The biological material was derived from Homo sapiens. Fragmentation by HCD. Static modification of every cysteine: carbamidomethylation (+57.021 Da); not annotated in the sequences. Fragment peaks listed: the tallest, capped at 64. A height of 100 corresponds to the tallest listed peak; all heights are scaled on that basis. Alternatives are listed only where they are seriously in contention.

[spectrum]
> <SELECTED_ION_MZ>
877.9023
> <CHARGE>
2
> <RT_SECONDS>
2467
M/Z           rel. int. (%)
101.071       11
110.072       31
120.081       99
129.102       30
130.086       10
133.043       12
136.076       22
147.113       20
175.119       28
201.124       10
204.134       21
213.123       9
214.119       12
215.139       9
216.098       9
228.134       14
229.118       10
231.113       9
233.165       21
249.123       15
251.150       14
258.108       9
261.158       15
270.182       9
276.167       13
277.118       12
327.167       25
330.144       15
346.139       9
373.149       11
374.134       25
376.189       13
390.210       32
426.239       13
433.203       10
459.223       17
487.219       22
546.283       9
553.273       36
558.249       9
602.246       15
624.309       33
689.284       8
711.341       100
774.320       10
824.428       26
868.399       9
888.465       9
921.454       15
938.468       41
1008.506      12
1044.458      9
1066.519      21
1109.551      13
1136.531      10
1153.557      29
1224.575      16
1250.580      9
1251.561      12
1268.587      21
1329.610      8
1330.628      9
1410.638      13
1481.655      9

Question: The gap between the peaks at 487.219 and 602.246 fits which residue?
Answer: The residue matching the gap of 115.027 is aspartate (D), residue mass 115.027.

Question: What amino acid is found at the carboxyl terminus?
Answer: Arginine (R).

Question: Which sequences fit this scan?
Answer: [Gln->pyro-Glu]-QDFLDSQNLSAYNTR
Reliability: 99%

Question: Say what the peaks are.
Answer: immonium Q (101.071), immonium F (120.081), immonium Y (136.076), y1 (175.119), int(LS) (201.124), int(SQ) (216.098), int(NL) (228.134), int(LD) (229.118), int(FL-CO) (233.165), int(FL) (261.158), y2 (276.167), a3 (346.139), b3 (374.134), int(DFL) (376.189), y3 (390.210), a4 (459.223), b4 (487.219), y4 (553.273), b5 (602.246), y5 (624.309), b6 (689.284), y6 (711.341), y7 (824.428), y8 (938.468), b9 (1044.458), y9 (1066.519), y10-NH3 (1136.531), y10 (1153.557), y11-H2O (1250.580), y11-NH3 (1251.561), y11 (1268.587)